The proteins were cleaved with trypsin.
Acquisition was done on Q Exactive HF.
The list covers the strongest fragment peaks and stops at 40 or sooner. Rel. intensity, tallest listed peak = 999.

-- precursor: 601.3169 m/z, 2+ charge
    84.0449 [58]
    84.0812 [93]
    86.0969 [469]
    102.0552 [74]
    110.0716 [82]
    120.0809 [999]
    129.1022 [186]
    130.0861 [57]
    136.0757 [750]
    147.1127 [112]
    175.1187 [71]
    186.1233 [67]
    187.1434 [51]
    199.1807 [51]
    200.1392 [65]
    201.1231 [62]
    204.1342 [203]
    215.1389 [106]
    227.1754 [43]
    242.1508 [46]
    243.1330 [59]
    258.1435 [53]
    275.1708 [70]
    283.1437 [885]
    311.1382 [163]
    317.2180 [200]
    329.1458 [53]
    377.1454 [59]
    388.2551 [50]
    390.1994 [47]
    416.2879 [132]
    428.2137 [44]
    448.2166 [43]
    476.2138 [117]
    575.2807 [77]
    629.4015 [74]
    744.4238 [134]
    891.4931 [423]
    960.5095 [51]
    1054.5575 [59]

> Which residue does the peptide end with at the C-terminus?
Lysine (K).

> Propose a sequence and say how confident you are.
FYFDNVVLGK (99%)

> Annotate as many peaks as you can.
y1+ +K (147.1127), y2+ +G (204.1342), y3+ +L (317.2180), y4+ +V (416.2879), y6+ +NV (629.4015), y7+ +D (744.4238), y8+ +F (891.4931), y9+ +Y (1054.5575), b2+ +FY (311.1382), y1-H2O+ (129.1022), y1-NH3+ (130.0861), y2-H2O+ (186.1233), a2+ (283.1437), int DNV (329.1458), int FDN (377.1454), int DNVV (428.2137), int FDNV (476.2138), immonium K-NH3 (84.0812), immonium L/I (86.0969), immonium F (120.0809), immonium Y (136.0757)

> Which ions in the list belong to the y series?
y1, y2, y3, y4, y6, y7, y8 and y9.

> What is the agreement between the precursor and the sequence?
Against the calculated m/z of 601.3162, the error is +1.1 ppm.